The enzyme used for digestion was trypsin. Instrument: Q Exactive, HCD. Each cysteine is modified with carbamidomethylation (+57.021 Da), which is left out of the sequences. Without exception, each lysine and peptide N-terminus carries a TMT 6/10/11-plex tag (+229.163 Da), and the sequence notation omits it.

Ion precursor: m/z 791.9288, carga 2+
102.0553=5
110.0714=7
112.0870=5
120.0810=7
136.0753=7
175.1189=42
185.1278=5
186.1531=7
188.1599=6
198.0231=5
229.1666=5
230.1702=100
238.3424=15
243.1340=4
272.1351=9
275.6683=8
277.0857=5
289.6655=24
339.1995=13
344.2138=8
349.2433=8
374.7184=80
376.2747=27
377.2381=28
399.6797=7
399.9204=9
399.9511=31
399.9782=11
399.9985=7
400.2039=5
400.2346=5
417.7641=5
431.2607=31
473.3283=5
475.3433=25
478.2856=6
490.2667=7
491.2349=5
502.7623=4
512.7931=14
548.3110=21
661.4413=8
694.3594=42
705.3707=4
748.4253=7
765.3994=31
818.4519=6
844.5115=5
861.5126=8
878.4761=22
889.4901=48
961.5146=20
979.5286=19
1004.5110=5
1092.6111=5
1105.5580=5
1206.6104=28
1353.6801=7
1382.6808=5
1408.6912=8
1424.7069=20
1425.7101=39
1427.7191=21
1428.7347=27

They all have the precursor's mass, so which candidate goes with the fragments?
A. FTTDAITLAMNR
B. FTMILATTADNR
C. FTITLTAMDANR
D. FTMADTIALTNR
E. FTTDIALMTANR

Answer A: FTTDAITLAMNR.

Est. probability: 99%
Peaks accounted for:
  112.09 immonium R-NH3
  120.08 immonium F
  175.12 y1
  230.17 whole tag
  272.14 y2-NH3
  349.24 a1
  377.24 b1
  478.29 b2
  491.23 y4
  502.76 y9++
  694.36 b4
  705.37 y6
  765.40 b5
  818.45 y7
  878.48 b6
  889.49 y8
  961.51 b7-H2O
  979.53 b7
  1004.51 y9
  1092.61 b8
  1105.56 y10
  1206.61 y11